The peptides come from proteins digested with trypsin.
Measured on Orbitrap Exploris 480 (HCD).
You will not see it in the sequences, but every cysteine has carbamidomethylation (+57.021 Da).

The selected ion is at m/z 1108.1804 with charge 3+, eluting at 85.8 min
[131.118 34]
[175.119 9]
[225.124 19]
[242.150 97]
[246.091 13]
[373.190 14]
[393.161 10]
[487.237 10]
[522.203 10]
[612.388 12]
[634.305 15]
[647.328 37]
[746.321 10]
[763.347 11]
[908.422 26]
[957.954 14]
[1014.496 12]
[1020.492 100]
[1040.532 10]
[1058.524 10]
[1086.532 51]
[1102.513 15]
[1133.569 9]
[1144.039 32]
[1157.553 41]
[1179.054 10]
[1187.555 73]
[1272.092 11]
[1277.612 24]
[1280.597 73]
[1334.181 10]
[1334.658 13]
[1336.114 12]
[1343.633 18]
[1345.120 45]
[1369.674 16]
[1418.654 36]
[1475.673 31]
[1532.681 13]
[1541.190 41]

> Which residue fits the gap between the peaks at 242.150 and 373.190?
Observed 131.040, residue mass 131.040, matched to methionine (M).

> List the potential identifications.
LQMNFEWSDGSLVSFTHWHPFEPNNFR, firm

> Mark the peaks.
y1 at 175.119, b2-NH3 at 225.124, b2 at 242.150, MN internal at 246.091, b3 at 373.190, MNF internal at 393.161, b4 at 487.237, MNFE internal at 522.203, b5 at 634.305, y5 at 647.328, b6-NH3 at 746.321, b6 at 763.347, y14++ at 908.422, y15++ at 957.954, y16++ at 1014.496, y8 at 1020.492, y18++ at 1086.532, prec-NH3+++ at 1102.513, y19++ at 1144.039, y9 at 1157.553, y20-NH3++ at 1179.054, y20++ at 1187.555, y21-NH3++ at 1272.092, y21++ at 1280.597, y22-H2O++ at 1336.114, y10 at 1343.633, y22++ at 1345.120, y23++ at 1418.654, y24++ at 1475.673, y25-NH3++ at 1532.681, y25++ at 1541.190

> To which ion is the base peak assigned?
The ion y8 gives the peak at m/z 1020.492; it corresponds to the last 8 residues (PFEPNNFR), charge 1+.

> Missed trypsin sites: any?
The peptide contains none.